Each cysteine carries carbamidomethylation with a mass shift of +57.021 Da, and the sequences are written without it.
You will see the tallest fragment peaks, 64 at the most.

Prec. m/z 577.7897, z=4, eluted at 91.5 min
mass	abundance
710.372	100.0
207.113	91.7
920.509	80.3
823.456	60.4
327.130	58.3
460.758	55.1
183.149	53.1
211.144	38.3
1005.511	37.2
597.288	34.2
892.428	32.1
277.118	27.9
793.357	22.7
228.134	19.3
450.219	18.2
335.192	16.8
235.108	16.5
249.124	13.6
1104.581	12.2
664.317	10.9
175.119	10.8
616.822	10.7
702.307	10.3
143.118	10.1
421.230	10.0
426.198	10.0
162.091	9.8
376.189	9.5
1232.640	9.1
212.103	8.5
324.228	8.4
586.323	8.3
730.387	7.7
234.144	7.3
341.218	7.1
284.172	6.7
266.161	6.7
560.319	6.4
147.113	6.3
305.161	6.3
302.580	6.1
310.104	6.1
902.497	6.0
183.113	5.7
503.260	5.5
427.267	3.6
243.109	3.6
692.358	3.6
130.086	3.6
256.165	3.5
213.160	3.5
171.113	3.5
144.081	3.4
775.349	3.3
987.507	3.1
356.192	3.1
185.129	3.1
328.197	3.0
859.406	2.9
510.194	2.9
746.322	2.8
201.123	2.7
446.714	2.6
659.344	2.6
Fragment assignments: no assignments
Leading candidate: no peptide assigned
Measured neutral mass: 2307.130 Da

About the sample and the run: The sample comes from Cajanus cajan. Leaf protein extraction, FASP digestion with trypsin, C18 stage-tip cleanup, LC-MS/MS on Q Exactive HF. The sample: material: leaf. Cleavage enzyme: trypsin. The mass spectrometer used for acquisition was Q Exactive HF.